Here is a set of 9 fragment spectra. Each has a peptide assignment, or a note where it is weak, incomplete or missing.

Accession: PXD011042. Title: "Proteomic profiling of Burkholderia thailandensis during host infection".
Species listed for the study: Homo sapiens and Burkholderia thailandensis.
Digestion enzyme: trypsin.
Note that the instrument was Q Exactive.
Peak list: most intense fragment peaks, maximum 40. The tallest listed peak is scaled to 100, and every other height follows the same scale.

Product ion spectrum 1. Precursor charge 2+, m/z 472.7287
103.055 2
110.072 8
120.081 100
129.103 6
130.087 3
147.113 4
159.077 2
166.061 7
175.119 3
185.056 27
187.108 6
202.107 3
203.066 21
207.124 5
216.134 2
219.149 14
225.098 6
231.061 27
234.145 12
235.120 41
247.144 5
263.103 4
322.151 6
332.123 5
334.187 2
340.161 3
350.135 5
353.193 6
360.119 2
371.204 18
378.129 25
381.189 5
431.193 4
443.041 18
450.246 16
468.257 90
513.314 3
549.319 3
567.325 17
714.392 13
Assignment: DDFVPHSK
Probability correct: 0.99
PTMs: none; Protein: Thiol:disulfide interchange protein (C7S16_3149, A0AAW9D4P2); Location: 90-97
Annotated peaks: {"120.081": "F immonium", "468.257": "y4", "235.120": "int(PH)", "231.061": "b2", "378.129": "b3", "203.066": "a2", "371.204": "y3", "567.325": "y5", "450.246": "y4-H2O", "219.149": "int(FV-CO)", "714.392": "y6", "234.145": "y2", "110.072": "H immonium", "353.193": "y3-H2O", "322.151": "int(PHS)", "129.103": "y1-H2O", "225.098": "int(HS)", "350.135": "a3", "207.124": "int(PH-CO)", "247.144": "int(FV)", "263.103": "int(DF)", "147.113": "y1", "549.319": "y5-H2O", "130.087": "y1-NH3", "216.134": "y2-H2O", "360.119": "b3-H2O", "334.187": "int(VPH)"}

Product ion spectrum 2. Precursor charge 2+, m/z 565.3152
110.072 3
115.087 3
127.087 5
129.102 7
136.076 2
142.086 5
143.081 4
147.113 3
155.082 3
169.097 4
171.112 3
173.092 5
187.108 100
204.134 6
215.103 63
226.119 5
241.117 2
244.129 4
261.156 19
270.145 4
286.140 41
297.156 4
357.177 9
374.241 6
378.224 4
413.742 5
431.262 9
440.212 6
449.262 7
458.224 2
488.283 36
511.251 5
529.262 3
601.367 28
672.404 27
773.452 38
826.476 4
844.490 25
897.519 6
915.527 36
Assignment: DVAATALGGIGGK
Probability correct: 0.99
PTMs: none; Protein: PspA/IM30 family protein (C7S16_1101, A0AAW9D4S7); Location: 150-162
Annotated peaks: {"187.108": "a2", "215.103": "b2", "286.140": "b3", "773.452": "y9", "488.283": "y6", "915.527": "y11", "601.367": "y7", "672.404": "y8", "844.490": "y10", "261.156": "y3", "431.262": "y5", "357.177": "b4", "449.262": "y11-H2O++", "129.102": "y1-H2O", "897.519": "y11-H2O", "440.212": "b5-H2O", "374.241": "y4", "204.134": "y2", "511.251": "b6-H2O", "173.092": "int(AT)", "413.742": "y10-H2O++", "378.224": "y9-H2O++", "826.476": "y10-H2O", "244.129": "y3-NH3", "143.081": "int(AA)", "147.113": "y1", "155.082": "int(AT-H2O)", "171.112": "int(VA)", "529.262": "b6", "115.087": "int(AA-CO)", "458.224": "b5"}

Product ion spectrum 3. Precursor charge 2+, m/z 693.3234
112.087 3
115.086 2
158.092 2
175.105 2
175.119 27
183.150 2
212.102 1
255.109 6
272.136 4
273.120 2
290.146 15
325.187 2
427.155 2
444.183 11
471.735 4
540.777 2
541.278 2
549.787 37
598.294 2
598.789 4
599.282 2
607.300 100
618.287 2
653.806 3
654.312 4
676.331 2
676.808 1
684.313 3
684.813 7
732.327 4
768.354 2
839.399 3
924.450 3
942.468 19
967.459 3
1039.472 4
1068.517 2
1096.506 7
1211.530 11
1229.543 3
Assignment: GDDRPINAQEDR
Probability correct: 0.99
PTMs: none; Protein: D-glycero-beta-D-manno-heptose 1-phosphate adenylyltransferase (C7S16_3131, A0AAW9D4Y0); Location: 70-81
Annotated peaks: {"607.300": "y10++", "549.787": "y9++", "175.119": "y1", "942.468": "y8", "290.146": "y2", "1211.530": "b11", "444.183": "b4", "684.813": "p-NH3++", "1096.506": "b10", "272.136": "y2-H2O", "471.735": "y8++", "732.327": "y6", "598.789": "y10-NH3++", "924.450": "y8-H2O", "839.399": "b8", "684.313": "p-H2O++", "967.459": "b9", "112.087": "R-NH3 immonium", "598.294": "y10-H2O++", "541.278": "y9-NH3++", "618.287": "y5", "158.092": "y1-NH3", "427.155": "b4-NH3", "273.120": "y2-NH3", "540.777": "y9-H2O++", "325.187": "int(PIN)"}

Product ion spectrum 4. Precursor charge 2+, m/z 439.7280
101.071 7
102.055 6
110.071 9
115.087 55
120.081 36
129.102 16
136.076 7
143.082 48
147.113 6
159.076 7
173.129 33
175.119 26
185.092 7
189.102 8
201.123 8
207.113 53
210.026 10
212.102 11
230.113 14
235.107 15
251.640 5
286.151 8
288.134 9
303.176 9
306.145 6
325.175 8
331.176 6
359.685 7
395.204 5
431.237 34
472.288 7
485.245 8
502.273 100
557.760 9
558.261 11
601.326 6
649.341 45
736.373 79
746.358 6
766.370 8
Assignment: AASFAQQR
Probability correct: 0.99
PTMs: none; Protein: D-alanine--poly(Phosphoribitol) ligase, subunit 1 (dltA, A0AAW9CVL2); Location: 653-660
Annotated peaks: {"502.273": "y4", "736.373": "y6", "115.087": "a2", "207.113": "int(SF-CO)", "143.082": "b2", "649.341": "y5", "120.081": "F immonium", "431.237": "y3", "175.119": "y1", "235.107": "int(SF)", "230.113": "b3", "212.102": "b3-H2O", "558.261": "b6-H2O", "303.176": "y2", "288.134": "int(ASF-H2O)", "485.245": "y4-NH3", "325.175": "y5++", "286.151": "y2-NH3", "359.685": "y6-H2O++", "159.076": "int(AS)", "101.071": "Q immonium", "306.145": "int(ASF)", "395.204": "y7-H2O++", "251.640": "y4++"}

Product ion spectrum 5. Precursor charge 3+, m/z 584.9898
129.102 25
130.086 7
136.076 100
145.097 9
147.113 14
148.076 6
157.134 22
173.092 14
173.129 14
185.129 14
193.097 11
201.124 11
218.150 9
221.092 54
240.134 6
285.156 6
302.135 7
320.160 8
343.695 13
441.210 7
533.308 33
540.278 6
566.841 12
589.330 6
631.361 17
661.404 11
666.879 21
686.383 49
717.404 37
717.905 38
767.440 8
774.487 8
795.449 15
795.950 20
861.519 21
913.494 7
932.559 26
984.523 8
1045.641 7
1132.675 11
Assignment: YGVTAESLASLKPAFAK
Probability correct: 0.99
PTMs: none; Protein: Acetyl-CoA acetyltransferase (BTH_I2256, Q2SWC2); Location: 222-238
Annotated peaks: {"136.076": "Y immonium", "221.092": "b2", "717.905": "y14++ iso1", "717.404": "y14++", "533.308": "y5", "932.559": "y9", "129.102": "y1-H2O", "157.134": "int(LA-CO)", "666.879": "y13++", "861.519": "y8", "795.950": "y16++ iso1", "631.361": "y12++", "795.449": "y16++", "185.129": "int(LA)", "173.092": "int(TA)", "147.113": "y1", "566.841": "y11++", "201.124": "y2-NH3", "193.097": "a2", "661.404": "y6", "1132.675": "y11", "218.150": "y2", "145.097": "int(TA-CO)", "774.487": "y7", "320.160": "b3", "1045.641": "y10", "130.086": "y1-NH3", "302.135": "int(TAE)"}

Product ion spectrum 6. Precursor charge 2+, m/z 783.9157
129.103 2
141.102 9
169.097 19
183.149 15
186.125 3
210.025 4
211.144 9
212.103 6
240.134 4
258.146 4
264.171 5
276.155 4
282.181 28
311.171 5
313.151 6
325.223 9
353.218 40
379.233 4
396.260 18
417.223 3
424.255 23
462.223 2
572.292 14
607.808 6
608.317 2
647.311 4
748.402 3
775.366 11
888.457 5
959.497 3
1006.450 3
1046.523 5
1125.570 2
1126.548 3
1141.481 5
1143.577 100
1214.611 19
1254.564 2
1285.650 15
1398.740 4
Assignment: APIAAPSALQTEQNR
Probability correct: 0.99
PTMs: none; Protein: Outer-membrane lipoprotein LolB (lolB, A0AAW9D5Q9); Location: 39-53
Annotated peaks: {"1143.577": "y10", "353.218": "b4", "282.181": "b3", "424.255": "b5", "1214.611": "y11", "169.097": "b2", "396.260": "a5", "1285.650": "y12", "183.149": "int(PI-CO)", "572.292": "y10++", "775.366": "y6", "211.144": "int(PI)", "325.223": "a4", "141.102": "a2", "607.808": "y11++", "888.457": "y7", "264.171": "b3-H2O", "1046.523": "y9", "1398.740": "y13", "647.311": "y5", "240.134": "int(AAP)", "959.497": "y8", "1126.548": "y10-NH3", "417.223": "y3", "748.402": "y14++", "1125.570": "y10-H2O"}

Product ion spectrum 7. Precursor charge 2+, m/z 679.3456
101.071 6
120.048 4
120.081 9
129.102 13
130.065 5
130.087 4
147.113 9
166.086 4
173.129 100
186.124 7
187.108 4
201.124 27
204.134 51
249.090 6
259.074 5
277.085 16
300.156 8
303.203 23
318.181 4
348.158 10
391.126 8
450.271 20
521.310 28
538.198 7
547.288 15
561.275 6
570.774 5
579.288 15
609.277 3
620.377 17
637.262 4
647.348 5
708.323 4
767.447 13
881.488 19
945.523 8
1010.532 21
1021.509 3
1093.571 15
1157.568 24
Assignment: unidentified

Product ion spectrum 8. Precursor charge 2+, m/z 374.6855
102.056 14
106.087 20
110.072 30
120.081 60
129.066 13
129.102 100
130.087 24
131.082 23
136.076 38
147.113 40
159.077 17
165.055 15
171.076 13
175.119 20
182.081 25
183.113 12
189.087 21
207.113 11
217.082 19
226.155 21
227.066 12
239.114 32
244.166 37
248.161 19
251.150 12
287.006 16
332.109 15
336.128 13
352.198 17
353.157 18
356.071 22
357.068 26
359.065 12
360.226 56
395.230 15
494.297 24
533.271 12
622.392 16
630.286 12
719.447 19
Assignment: unassigned

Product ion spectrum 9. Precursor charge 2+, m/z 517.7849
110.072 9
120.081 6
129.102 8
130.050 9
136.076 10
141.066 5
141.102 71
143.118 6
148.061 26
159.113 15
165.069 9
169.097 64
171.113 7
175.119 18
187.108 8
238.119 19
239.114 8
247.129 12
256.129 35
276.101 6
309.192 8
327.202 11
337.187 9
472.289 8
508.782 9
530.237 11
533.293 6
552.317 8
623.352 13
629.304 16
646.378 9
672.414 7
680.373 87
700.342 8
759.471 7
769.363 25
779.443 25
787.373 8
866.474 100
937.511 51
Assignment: PASVGATYLR
Probability correct: 0.90
PTMs: none
Annotated peaks: {"866.474": "y8", "680.373": "y6", "141.102": "a2", "169.097": "b2", "937.511": "y9", "256.129": "b3", "779.443": "y7", "238.119": "b3-H2O", "175.119": "y1", "159.113": "int(SV-CO)", "623.352": "y5", "136.076": "Y immonium", "337.187": "b4-H2O", "508.782": "p-H2O++", "552.317": "y4", "187.108": "int(SV)"}